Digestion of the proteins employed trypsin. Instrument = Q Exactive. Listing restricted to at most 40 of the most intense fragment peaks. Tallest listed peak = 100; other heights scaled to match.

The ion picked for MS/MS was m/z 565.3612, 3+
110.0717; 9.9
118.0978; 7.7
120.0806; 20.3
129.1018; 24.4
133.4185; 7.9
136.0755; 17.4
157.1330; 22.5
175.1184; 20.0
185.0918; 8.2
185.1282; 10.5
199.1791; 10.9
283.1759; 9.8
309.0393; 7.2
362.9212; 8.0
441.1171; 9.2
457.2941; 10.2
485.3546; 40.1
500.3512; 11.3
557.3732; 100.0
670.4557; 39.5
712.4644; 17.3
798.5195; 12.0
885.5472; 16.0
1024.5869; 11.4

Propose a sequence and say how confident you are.
LAKKGLTPSQIGVILR
Confidence: 99%
Competing matches: none in contention

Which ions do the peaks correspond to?
- 157.1330: a2
- 175.1184: y1
- 185.0918: internal-PS
- 185.1282: b2
- 500.3512: y4
- 557.3732: y5
- 670.4557: y6
- 712.4644: b7
- 798.5195: y7
- 885.5472: y8

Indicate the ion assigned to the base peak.
Ion y5 is the peak at m/z 557.3732: the last 5 residues (GVILR), charge 1+.

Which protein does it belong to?
Small ribosomal subunit protein uS15 (RPS13, P62277), residues 40 to 55.